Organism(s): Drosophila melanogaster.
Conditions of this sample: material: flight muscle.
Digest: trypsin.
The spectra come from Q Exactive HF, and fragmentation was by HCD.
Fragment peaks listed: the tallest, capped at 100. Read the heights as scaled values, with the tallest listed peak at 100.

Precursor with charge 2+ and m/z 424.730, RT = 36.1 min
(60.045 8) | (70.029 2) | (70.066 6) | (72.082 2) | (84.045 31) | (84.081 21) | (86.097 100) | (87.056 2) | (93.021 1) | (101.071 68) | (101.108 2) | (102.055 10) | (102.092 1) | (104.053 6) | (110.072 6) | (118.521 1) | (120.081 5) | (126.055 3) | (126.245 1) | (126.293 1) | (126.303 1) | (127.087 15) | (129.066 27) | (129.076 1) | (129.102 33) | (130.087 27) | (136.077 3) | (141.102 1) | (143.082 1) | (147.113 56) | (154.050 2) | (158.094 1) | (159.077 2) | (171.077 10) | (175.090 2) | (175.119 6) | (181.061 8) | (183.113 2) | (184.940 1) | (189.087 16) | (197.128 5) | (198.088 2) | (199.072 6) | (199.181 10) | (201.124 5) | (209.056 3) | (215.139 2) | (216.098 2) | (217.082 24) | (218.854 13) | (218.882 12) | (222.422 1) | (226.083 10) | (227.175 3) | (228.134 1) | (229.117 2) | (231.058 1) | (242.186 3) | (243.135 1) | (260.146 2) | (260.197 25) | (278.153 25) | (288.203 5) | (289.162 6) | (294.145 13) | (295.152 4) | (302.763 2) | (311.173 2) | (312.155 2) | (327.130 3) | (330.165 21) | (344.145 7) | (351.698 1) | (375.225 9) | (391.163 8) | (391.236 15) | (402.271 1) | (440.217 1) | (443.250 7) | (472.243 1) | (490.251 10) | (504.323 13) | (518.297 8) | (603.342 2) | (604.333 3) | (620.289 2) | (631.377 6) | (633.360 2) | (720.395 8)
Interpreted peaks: {"86.10": "Imm-L/I", "101.07": "a2", "147.11": "y1", "129.10": "y1-H2O", "84.05": "Imm-E-H2O", "129.07": "b2", "130.09": "y1-NH3", "278.15": "y2", "217.08": "internal SE", "84.08": "Imm-K-NH3", "330.17": "internal SEI", "189.09": "internal SE-CO", "391.24": "y3", "504.32": "y4", "199.18": "internal II-CO", "102.06": "Imm-E", "720.40": "y6", "60.05": "Imm-S", "443.25": "internal SEII", "199.07": "internal SE-H2O", "104.05": "Imm-M", "227.18": "internal II", "327.13": "b4-H2O", "312.16": "internal SEI-H2O", "633.36": "y5", "101.11": "Imm-K", "215.14": "internal EI-CO", "198.09": "b3-H2O", "216.10": "b3", "159.08": "internal AS", "243.14": "internal EI", "440.22": "b5-H2O", "351.70": "y6-H2O 2+"}
Likeliest peptide: GASEIIMK (99%)
Modifications: none; Chemical formula: C36H65N9O12S; Calculated mass: 847.4473 Da; Matched intensity: 68%; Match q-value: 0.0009; Protein match: Calcium-transporting ATPase (PMCA, Q59DP9); Protein's organism: Drosophila melanogaster; Measured neutral mass: 847.445 Da; Residues whose order the peaks leave open: G1-A2